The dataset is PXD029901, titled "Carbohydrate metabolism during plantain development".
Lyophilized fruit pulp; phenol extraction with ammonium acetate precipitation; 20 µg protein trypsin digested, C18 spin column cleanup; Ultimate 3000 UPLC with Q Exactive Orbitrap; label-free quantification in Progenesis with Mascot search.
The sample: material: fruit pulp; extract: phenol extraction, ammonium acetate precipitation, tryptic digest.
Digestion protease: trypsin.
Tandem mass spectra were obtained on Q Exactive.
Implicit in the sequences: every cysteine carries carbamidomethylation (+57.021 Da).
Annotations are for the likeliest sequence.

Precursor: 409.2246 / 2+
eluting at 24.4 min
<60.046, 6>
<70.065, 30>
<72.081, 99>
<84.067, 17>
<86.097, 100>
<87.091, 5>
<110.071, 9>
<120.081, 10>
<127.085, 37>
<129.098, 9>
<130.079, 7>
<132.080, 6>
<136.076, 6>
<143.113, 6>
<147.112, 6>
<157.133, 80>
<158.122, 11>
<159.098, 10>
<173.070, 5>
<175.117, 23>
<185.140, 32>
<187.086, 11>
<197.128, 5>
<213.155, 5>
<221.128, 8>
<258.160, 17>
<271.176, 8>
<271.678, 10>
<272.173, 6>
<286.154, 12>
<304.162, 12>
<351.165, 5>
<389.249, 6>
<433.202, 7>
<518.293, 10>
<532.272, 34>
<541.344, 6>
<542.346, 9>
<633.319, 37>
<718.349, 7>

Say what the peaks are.
y1 +R = 175.117 | y3 +TL = 389.249 | y4 +E = 518.293 | y5 +D = 633.319 | y2-NH3 = 271.176 | a2 = 157.133 | imm. L/I = 86.097

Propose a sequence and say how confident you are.
ALDETLR
P(correct): 95%

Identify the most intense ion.
The peak at m/z 86.097 belongs to imm. L/I, i.e. the immonium ion of leucine or isoleucine.

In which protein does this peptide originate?
3-dehydroquinate synthase, chloroplastic (GSMUA_35360.1, A0A804JXC3, Musa acuminata), residues 439 to 445 (not unique: other genes encoding it, 1).